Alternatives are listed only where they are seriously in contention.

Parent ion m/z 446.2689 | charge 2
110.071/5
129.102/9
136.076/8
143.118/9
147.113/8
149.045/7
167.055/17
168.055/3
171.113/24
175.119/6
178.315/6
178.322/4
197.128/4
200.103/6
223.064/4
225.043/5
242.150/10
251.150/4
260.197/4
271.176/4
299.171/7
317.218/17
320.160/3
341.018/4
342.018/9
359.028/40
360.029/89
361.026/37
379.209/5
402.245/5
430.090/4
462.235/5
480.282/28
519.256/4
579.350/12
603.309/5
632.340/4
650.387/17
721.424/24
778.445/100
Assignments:
y1 147.113
y2 260.197
y3 317.218
y4 480.282
y5 579.350
y6 650.387
y7 721.424
y8 778.445
b2 171.113
b3 242.150
b7 632.340
y1-18 129.102
a2 143.118
GAA internal 200.103
GAAV internal 299.171
VYG internal 320.160
imm. Y 136.076
Match: IGAAVYGLK (99%)
Modified residues: none; Molecular formula: C42H70N10O11; Mass error: +0.8 ppm; Intensity explained: 51%; Bonds covered: 8 of 8; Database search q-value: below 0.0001; Precursor neutral mass: 890.523 Da

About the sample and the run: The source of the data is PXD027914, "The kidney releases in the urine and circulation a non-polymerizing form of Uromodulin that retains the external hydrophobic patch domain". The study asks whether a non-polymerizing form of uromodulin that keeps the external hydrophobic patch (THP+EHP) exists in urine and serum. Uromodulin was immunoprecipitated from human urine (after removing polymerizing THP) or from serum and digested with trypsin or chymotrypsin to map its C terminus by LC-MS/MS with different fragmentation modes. Experimental condition: organism: Homo sapiens; method: Orbitrap Fusion Lumos, trypsin digest, EThcD. Digested with trypsin. Fragmentation by HCD.